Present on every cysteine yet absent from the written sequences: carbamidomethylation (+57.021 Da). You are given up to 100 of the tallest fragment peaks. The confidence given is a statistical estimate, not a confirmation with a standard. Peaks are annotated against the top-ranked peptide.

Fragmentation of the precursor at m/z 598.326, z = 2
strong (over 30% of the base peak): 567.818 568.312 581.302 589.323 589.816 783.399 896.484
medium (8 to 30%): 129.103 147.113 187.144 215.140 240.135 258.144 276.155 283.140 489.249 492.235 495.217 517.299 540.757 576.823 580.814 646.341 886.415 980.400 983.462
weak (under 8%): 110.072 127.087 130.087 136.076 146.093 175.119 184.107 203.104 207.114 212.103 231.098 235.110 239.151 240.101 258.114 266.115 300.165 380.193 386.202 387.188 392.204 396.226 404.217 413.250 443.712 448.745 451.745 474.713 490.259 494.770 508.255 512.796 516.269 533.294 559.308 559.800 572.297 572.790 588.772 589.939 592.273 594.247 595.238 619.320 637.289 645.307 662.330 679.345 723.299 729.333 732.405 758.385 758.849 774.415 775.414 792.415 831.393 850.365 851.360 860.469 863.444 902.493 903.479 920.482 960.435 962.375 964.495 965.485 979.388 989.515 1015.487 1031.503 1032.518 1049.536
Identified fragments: 147.113 -> y1 +K, 276.155 -> y2 +E, 404.217 -> y3 +Q, 517.299 -> y4 +I, 516.269 -> b5, 679.345 -> b6 +Y, 792.415 -> b7 +I, 920.482 -> b8 +Q, 1049.536 -> b9 +E, 129.103 -> y1-H2O, 130.087 -> y1-NH3, 258.144 -> y2-H2O, 386.202 -> y3-H2O, 387.188 -> y3-NH3, 774.415 -> b7-H2O, 451.745 -> b8-H2O++, 1031.503 -> b9-H2O, 1032.518 -> b9-NH3, 589.323 -> parent-H2O++, 589.816 -> parent-NH3++, 136.076 -> immonium Y
Best candidate: GSKKDYIQEK
Assignment confidence: high
Formula: C52H86N14O18; Calculated mass: 1194.6245 Da; Intensity explained: 29%; Bond coverage: 5 of 9; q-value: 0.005; Species: Homo sapiens; Order not fixed by the main ion series: G1-D5

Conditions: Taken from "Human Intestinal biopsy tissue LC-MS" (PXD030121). In terms of species, the sample is from Homo sapiens. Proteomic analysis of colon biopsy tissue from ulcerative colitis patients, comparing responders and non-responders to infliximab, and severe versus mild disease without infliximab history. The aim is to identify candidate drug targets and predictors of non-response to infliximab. Sample details: material: colon biopsy tissue; clinical group: severe ulcerative colitis; treatment: none (no infliximab history). Digestion enzyme: trypsin. The peptide ions were fragmented by HCD; the mass spectrometer was Orbitrap Exploris 480.